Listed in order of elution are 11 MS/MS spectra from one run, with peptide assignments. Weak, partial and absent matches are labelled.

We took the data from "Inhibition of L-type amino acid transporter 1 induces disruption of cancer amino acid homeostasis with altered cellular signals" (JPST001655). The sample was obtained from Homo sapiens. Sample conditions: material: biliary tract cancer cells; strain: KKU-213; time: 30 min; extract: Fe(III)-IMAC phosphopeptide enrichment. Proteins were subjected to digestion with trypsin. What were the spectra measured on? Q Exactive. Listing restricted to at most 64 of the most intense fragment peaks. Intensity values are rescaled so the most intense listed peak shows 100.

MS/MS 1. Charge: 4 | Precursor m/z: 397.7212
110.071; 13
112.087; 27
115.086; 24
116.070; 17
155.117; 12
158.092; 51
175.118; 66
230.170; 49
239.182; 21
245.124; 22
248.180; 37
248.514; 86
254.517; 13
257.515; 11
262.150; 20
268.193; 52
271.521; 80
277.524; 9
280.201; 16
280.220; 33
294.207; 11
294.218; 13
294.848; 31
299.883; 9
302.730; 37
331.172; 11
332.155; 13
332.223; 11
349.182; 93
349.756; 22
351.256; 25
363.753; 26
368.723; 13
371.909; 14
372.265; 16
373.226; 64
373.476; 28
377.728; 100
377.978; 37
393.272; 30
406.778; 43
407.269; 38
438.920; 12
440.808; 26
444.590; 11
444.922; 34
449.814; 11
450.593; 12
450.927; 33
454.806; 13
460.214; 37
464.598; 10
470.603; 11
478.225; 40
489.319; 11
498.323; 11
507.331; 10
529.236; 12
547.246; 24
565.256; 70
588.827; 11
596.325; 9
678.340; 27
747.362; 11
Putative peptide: (+229.16)-K(+229.16)RS(+79.97)ISESSR
ID confidence: confident
Formula: C57[13C]8H117N18[15N]2O23P
Monoisotopic mass: 1586.8547 Da
Mass error: +0.6 ppm
Share of listed intensity explained: 47%
Taxon: Homo sapiens
Stretches of unproven order: none
Ion assignments: 175.118 y1+; 262.150 y2+; 349.182 y3+; 478.225 y4+; 565.256 y5+; 678.340 y6+; 294.218 b1++; 372.265 b2++; 248.514 b2+++; 158.092 y1-NH3+; 245.124 y2-NH3+; 331.172 y3-H2O+; 332.155 y3-NH3+; 460.214 y4-H2O+; 547.246 y5-H2O+; 747.362 y7-H3PO4+; 363.753 b2-NH3++; 406.778 b3-H3PO4++; 373.226 p-H3PO4++++; 112.087 imm R-NH3; 230.170 intact tag; 373.476 p-H3PO4++++ iso1

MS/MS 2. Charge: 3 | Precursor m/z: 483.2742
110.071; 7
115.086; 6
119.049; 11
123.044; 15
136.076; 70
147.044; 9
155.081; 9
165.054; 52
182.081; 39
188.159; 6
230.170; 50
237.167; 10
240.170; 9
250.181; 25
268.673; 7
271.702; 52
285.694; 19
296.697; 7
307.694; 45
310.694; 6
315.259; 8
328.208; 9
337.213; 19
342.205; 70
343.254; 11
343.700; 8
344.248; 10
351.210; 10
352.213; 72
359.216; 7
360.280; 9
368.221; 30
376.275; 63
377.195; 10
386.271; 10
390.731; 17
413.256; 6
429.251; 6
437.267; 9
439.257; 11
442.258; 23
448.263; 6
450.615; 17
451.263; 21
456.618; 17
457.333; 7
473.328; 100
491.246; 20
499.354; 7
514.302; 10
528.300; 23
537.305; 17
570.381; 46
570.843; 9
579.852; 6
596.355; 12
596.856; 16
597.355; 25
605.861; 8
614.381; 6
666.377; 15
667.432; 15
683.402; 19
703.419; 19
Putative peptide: (+229.16)-LRDS(+79.97)PPPK(+229.16)
ID confidence: confident
Formula: C56[13C]8H109N14[15N]2O19P
Monoisotopic mass: 1446.8002 Da
Mass error: +0.4 ppm
Share of listed intensity explained: 43%
Taxon: Homo sapiens
Stretches of unproven order: none
Ion assignments: 376.275 y1+; 473.328 y2+; 237.167 y2++; 570.381 y3+; 285.694 y3++; 667.432 y4+; 343.254 b1+; 499.354 b2+; 250.181 b2++; 614.381 b3+; 307.694 b3++; 597.355 b3-NH3+; 683.402 b4-H3PO4+; 342.205 b4-H3PO4++; 390.731 b5-H3PO4++; 439.257 b6-H3PO4++; 315.259 a1+; 450.615 p-H3PO4+++; 230.170 intact tag

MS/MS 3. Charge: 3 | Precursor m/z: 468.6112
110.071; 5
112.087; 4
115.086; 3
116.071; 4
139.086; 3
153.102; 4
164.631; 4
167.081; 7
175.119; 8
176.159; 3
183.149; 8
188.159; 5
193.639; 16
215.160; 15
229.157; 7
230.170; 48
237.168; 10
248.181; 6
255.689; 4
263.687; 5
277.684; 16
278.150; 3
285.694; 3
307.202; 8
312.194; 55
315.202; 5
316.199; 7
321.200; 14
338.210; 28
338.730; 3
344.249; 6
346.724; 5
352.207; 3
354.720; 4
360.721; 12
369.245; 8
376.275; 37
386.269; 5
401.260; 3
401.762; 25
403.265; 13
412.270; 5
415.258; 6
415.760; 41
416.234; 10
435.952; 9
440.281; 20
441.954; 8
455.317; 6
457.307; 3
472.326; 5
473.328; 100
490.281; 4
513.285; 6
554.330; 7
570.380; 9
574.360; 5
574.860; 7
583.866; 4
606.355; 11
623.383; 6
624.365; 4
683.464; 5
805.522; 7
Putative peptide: (+229.16)-RAPS(+79.97)PLPK(+229.16)
ID confidence: confident
Formula: C55[13C]8H109N14[15N]2O17P
Monoisotopic mass: 1402.8103 Da
Mass error: +1.0 ppm
Share of listed intensity explained: 50%
Taxon: Homo sapiens
Stretches of unproven order: P5-L6
Ion assignments: 376.275 y1+; 473.328 y2+; 237.168 y2++; 683.464 y4+; 386.269 b1+; 193.639 b1++; 457.307 b2+; 229.157 b2++; 277.684 b3++; 455.317 y2-H2O+; 440.281 b2-NH3+; 623.383 b4-H3PO4+; 312.194 b4-H3PO4++; 360.721 b5-H3PO4++; 435.952 p-H3PO4+++; 112.087 imm R-NH3; 230.170 intact tag

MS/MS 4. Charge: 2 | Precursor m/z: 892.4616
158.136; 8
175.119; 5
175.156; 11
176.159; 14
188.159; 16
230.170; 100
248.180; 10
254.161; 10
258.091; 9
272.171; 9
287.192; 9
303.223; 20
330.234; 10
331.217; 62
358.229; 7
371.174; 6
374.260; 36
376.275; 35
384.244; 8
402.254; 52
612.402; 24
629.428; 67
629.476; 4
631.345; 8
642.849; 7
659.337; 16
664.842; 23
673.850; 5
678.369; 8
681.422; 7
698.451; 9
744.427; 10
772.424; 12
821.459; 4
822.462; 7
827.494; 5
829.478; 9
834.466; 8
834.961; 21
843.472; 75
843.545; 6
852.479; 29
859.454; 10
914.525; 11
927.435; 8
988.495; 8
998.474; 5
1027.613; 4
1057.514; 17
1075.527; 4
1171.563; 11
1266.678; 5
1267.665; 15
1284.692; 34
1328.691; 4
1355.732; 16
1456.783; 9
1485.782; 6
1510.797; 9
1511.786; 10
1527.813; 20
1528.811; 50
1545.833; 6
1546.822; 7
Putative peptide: (+229.16)-TAPC(+57.02)ISES(+79.97)PRK(+229.16)
ID confidence: confident
Formula: C67[13C]8H129N18[15N]2O25PS
Monoisotopic mass: 1782.9105 Da
Mass error: -1.0 ppm
Share of listed intensity explained: 63%
Taxon: Homo sapiens
Stretches of unproven order: P3-C4, P9-R10
Ion assignments: 376.275 y1+; 629.428 y3+; 331.217 b1+; 402.254 b2+; 659.337 b4+; 772.424 b5+; 859.454 b6+; 988.495 b7+; 612.402 y3-NH3+; 698.451 y4-H3PO4+; 827.494 y5-H3PO4+; 914.525 y6-H3PO4+; 1027.613 y7-H3PO4+; 1284.692 y9-H3PO4+; 642.849 y9-H3PO4++; 1355.732 y10-H3PO4+; 678.369 y10-H3PO4++; 384.244 b2-H2O+; 1057.514 b8-H3PO4+; 303.223 a1+; 374.260 a2+; 631.345 a4+; 744.427 a5+; 843.472 p-H3PO4++; 254.161 internal-PR; 258.091 internal-PC(+57.02); 371.174 internal-PC(+57.02)I; 230.170 intact tag

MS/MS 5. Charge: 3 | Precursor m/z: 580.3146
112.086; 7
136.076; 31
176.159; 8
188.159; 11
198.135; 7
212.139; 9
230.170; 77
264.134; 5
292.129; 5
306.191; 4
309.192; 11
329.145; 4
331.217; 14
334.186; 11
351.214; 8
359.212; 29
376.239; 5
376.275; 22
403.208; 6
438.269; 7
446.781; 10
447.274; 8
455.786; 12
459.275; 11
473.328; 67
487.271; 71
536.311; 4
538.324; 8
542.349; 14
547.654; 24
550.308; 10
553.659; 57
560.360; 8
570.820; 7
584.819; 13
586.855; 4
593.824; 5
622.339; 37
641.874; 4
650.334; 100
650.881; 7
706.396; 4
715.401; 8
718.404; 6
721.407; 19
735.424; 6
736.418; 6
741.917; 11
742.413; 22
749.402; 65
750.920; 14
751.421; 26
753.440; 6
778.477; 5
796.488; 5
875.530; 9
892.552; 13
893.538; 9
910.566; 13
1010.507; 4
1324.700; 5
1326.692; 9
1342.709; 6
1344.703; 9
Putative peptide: (+229.16)-EQYVPPRS(+79.97)PK(+229.16)
ID confidence: confident
Formula: C70[13C]8H126N17[15N]2O23P
Monoisotopic mass: 1737.9221 Da
Mass error: -0.1 ppm
Share of listed intensity explained: 63%
Taxon: Homo sapiens
Stretches of unproven order: P5-R7
Ion assignments: 376.275 y1+; 473.328 y2+; 359.212 b1+; 487.271 b2+; 650.334 b3+; 749.402 b4+; 550.308 b7++; 542.349 y3-H3PO4+; 892.552 y6-H3PO4+; 446.781 y6-H3PO4++; 641.874 y9-H3PO4++; 584.819 b8-H3PO4++; 331.217 a1+; 459.275 a2+; 622.339 a3+; 721.407 a4+; 547.654 p-H3PO4+++; 264.134 internal-QY-CO; 292.129 internal-QY; 351.214 internal-PPR; 112.086 imm R-NH3; 136.076 imm Y; 230.170 intact tag

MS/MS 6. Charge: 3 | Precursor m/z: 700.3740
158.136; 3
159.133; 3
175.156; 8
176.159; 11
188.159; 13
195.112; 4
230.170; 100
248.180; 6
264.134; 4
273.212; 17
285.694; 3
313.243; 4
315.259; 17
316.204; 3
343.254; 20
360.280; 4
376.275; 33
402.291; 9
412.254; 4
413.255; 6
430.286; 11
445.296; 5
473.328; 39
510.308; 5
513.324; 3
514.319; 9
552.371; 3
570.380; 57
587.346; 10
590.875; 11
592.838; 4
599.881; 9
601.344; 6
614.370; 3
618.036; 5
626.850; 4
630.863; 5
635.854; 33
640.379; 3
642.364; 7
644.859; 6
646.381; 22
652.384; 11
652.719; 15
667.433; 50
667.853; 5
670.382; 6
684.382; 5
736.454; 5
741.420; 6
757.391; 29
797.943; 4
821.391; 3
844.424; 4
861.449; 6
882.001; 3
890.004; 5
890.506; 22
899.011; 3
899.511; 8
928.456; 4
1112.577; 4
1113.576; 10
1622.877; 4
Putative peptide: (+229.16)-LSM(+15.99)EDSK(+229.16)S(+79.97)PPPK(+229.16)
ID confidence: fairly confident
Alternatives: (+229.16)-LSM(+15.99)EDS(+79.97)K(+229.16)SPPPK(+229.16) - doubtful
These differ only in where the modification sits.
Formula: C80[13C]12H155N17[15N]3O30PS
Monoisotopic mass: 2098.0990 Da
Mass error: +0.6 ppm
Share of listed intensity explained: 57%
Taxon: Homo sapiens
Stretches of unproven order: M3-D5, S6-S8
Ion assignments (first sequence): 376.275 y1+; 473.328 y2+; 570.380 y3+; 285.694 y3++; 667.433 y4+; 343.254 b1+; 430.286 b2+; 821.391 b5+; 552.371 y3-H2O+; 736.454 y5-H3PO4+; 587.346 y6-H2O++; 590.875 y7-H3PO4++; 630.863 y7-H2O++; 513.324 b3-CH4SO+; 642.364 b4-CH4SO+; 757.391 b5-CH4SO+; 844.424 b6-CH4SO+; 667.853 b8-H3PO4++; 315.259 a1+; 402.291 a2+; 230.170 intact tag

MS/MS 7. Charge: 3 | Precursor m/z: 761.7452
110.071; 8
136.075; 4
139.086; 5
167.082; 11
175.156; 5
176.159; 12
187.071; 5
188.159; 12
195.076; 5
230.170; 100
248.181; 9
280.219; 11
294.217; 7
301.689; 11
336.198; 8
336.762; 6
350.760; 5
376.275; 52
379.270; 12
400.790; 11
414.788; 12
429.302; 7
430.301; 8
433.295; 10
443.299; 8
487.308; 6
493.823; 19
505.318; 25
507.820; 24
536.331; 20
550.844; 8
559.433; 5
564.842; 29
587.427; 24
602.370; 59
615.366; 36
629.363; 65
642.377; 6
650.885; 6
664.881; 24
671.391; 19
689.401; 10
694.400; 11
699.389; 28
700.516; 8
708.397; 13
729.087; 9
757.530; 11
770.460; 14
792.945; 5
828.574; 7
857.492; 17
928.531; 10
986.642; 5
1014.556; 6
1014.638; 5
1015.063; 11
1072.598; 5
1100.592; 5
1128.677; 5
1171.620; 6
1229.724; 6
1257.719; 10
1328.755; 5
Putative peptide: (+229.16)-K(+229.16)LGAGEGGEASVS(+79.97)PEK(+229.16)
ID confidence: confident
Formula: C87[13C]12H167N21[15N]3O34P
Monoisotopic mass: 2282.2128 Da
Mass error: +0.4 ppm
Share of listed intensity explained: 73%
Taxon: Homo sapiens
Stretches of unproven order: V12-S13
Ion assignments: 376.275 y1+; 505.318 y2+; 602.370 y3+; 301.689 y3++; 587.427 b1+; 294.217 b1++; 700.516 b2+; 350.760 b2++; 757.530 b3+; 379.270 b3++; 828.574 b4+; 414.788 b4++; 443.299 b5++; 1014.638 b6+; 507.820 b6++; 536.331 b7++; 1128.677 b8+; 564.842 b8++; 1257.719 b9+; 629.363 b9++; 1328.755 b10+; 664.881 b10++; 708.397 b11++; 487.308 y2-H2O+; 671.391 y4-H3PO4+; 336.198 y4-H3PO4++; 770.460 y5-H3PO4+; 857.492 y6-H3PO4+; 928.531 y7-H3PO4+; 1171.620 y10-H3PO4+; 699.389 b11-H2O++; 559.433 a1+; 986.642 a6+; 1229.724 a9+; 729.087 p-H3PO4+++; 187.071 internal-GE; 230.170 intact tag

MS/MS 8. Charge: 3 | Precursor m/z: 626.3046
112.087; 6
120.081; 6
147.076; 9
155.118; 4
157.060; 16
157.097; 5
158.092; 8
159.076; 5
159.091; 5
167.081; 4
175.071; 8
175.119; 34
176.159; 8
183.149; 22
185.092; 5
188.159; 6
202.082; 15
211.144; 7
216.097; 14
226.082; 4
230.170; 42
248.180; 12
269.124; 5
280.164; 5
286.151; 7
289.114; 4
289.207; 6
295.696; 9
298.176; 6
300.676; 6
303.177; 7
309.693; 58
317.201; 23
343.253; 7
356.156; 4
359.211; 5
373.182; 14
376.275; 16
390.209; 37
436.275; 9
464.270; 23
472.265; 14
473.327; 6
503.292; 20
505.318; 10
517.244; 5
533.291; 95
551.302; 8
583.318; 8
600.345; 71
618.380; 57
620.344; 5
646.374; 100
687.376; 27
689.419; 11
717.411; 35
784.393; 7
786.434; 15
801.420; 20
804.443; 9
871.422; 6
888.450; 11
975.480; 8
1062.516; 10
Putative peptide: (+229.16)-SFS(+79.97)LASSSNSPISQR
ID confidence: confident
Formula: C73[13C]4H127N21[15N]O30P
Monoisotopic mass: 1875.8931 Da
Mass error: -0.6 ppm
Share of listed intensity explained: 74%
Taxon: Homo sapiens
Stretches of unproven order: S3-A5
Ion assignments: 175.119 y1+; 303.177 y2+; 390.209 y3+; 503.292 y4+; 600.345 y5+; 300.676 y5++; 687.376 y6+; 801.420 y7+; 888.450 y8+; 975.480 y9+; 1062.516 y10+; 317.201 b1+; 464.270 b2+; 158.092 y1-NH3+; 286.151 y2-NH3+; 373.182 y3-NH3+; 583.318 y5-NH3+; 784.393 y7-NH3+; 871.422 y8-NH3+; 533.291 b3-H3PO4+; 646.374 b4-H3PO4+; 717.411 b5-H3PO4+; 804.443 b6-H3PO4+; 289.207 a1+; 436.275 a2+; 147.076 internal-SS-CO; 157.060 internal-SS-H2O; 157.097 internal-SP-CO; 159.076 internal-AS; 167.081 internal-SP-H2O; 175.071 internal-SS; 183.149 internal-PI-CO; 185.092 internal-SP; 202.082 internal-SN; 211.144 internal-PI; 216.097 internal-SQ; 280.164 internal-SPI-H2O; 289.114 internal-SSN; 298.176 internal-SPI; 112.087 imm R-NH3; 120.081 imm F; 230.170 intact tag

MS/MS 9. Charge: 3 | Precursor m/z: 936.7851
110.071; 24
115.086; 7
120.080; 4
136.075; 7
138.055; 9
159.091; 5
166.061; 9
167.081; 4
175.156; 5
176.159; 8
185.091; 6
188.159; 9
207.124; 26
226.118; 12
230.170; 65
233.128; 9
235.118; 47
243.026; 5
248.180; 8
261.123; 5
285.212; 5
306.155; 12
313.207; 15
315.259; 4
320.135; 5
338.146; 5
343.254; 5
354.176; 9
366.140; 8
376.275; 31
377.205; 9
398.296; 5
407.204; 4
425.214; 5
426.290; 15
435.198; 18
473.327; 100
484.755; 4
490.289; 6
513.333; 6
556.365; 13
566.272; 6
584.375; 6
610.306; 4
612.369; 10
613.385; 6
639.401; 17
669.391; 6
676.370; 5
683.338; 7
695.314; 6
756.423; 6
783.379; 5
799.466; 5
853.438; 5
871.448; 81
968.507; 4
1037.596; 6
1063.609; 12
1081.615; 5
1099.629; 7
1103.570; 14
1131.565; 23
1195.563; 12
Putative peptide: (+229.16)-M(+15.99)LWGSDPYPHAEPQQATT(+79.97)PK(+229.16)
ID confidence: fairly confident
Formula: C117[13C]8H189N28[15N]2O39PS
Monoisotopic mass: 2807.3396 Da
Mass error: -2.2 ppm
Share of listed intensity explained: 60%
Taxon: Homo sapiens
Stretches of unproven order: G4-Y8, P9-T18
Ion assignments: 376.275 y1+; 473.327 y2+; 377.205 b1+; 490.289 b2+; 676.370 b3+; 1195.563 b8+; 556.365 y3-H3PO4+; 1081.615 y8-H3PO4+; 426.290 b2-CH4SO+; 612.369 b3-CH4SO+; 669.391 b4-CH4SO+; 756.423 b5-CH4SO+; 871.448 b6-CH4SO+; 968.507 b7-CH4SO+; 1131.565 b8-CH4SO+; 306.155 internal-PHA; 320.135 internal-HAE-H2O; 338.146 internal-HAE; 354.176 internal-PQQ; 425.214 internal-PQQA; 435.198 internal-PHAE; 566.272 internal-PYPHA; 695.314 internal-PYPHAE; 110.071 imm H; 136.075 imm Y; 159.091 imm W; 230.170 intact tag

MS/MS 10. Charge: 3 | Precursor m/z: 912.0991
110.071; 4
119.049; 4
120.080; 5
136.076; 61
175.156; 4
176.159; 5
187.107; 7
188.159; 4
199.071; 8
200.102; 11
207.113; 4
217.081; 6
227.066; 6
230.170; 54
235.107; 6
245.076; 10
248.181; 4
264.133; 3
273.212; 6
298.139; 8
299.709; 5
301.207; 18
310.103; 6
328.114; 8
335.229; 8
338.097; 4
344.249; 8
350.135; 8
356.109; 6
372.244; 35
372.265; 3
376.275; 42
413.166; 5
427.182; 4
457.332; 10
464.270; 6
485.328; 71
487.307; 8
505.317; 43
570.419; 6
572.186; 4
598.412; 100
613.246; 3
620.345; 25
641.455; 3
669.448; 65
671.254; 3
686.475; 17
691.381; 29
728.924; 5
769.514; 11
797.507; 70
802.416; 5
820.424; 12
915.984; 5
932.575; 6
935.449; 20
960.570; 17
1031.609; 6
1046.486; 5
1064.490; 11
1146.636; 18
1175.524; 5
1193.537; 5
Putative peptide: (+229.16)-AALLAQYADVT(+79.97)DEEDEADEK(+229.16)
ID confidence: confident
Formula: C108[13C]8H183N24[15N]2O47P
Monoisotopic mass: 2733.2676 Da
Mass error: +2.9 ppm
Share of listed intensity explained: 85%
Taxon: Homo sapiens
Stretches of unproven order: V10-D12
Ion assignments: 376.275 y1+; 505.317 y2+; 620.345 y3+; 691.381 y4+; 820.424 y5+; 935.449 y6+; 1064.490 y7+; 1193.537 y8+; 301.207 b1+; 372.244 b2+; 485.328 b3+; 598.412 b4+; 669.448 b5+; 797.507 b6+; 960.570 b7+; 1031.609 b8+; 1146.636 b9+; 487.307 y2-H2O+; 802.416 y5-H2O+; 1046.486 y7-H2O+; 1175.524 y8-H2O+; 273.212 a1+; 344.249 a2+; 457.332 a3+; 570.419 a4+; 641.455 a5+; 769.514 a6+; 932.575 a7+; 200.102 internal-AQ; 207.113 internal-YA-CO; 217.081 internal-DE-CO; 227.066 internal-DE-H2O; 235.107 internal-YA; 245.076 internal-DE; 350.135 internal-YAD; 136.076 imm Y; 230.170 intact tag

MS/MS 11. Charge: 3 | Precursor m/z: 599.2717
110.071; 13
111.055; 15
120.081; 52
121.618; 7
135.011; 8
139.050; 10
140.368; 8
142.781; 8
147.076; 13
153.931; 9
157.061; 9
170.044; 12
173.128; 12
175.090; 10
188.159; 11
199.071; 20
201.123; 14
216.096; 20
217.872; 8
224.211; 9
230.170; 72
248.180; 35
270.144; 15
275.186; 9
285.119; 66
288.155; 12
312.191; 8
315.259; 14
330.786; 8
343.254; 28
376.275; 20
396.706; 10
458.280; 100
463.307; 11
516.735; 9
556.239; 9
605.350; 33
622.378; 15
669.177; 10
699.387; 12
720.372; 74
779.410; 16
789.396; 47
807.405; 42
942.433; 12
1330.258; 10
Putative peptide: (+229.16)-IDFDSVSSIMASS(+79.97)Q
ID confidence: tentative
Alternatives: (+229.16)-IDFDSVS(+79.97)SIMASSQ - doubtful; (+229.16)-IDFDSVSS(+79.97)IMASSQ - doubtful; (+229.16)-IDFDSVSSIMAS(+79.97)SQ - doubtful
These differ only in where the modification sits.
Taxon: Homo sapiens
Ion assignments (first sequence): 147.076 y1+; 343.254 b1+; 458.280 b2+; 605.350 b3+; 720.372 b4+; 807.405 b5+; 216.096 y2-H3PO4+; 789.396 b5-H2O+; 315.259 a1+; 779.410 a5+; 173.128 internal-SI-CO; 201.123 internal-SI; 270.144 internal-SSI-H2O; 288.155 internal-SSI; 120.081 imm F; 230.170 intact tag